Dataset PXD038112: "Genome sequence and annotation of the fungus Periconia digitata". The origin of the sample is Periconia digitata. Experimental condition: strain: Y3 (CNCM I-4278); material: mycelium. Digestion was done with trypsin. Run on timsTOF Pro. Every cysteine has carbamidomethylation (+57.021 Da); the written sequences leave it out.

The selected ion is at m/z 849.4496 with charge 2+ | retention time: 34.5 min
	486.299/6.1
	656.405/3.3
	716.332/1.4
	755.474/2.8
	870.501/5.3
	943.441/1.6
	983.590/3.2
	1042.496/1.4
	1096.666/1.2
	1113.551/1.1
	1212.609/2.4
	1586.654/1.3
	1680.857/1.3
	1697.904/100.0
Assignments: 486.299 = y4, 656.405 = y6 +AV, 755.474 = y7 +V, 870.501 = y8 +D, 983.590 = y9 +L, 1096.666 = y10 +L, 943.441 = b9, 1042.496 = b10 +V, 1113.551 = b11 +A, 1212.609 = b12 +V, 1697.904 = parent
Proposed sequence: PSSESNLLDVAVPITR - 90%
Modifications: none | Chemical formula: C73H124N20O26 | Calculated monoisotopic mass: 1696.8996 Da | Precursor mass error: -8.8 ppm | Intensity explained: 97% | Protein match: Phenylalanine--tRNA ligase beta subunit (PDIGIT_LOCUS6074, A0A9W4UC95) | Neutral mass: 1696.885 Da | Order not shown by the fragments: P1-N6, P13-R16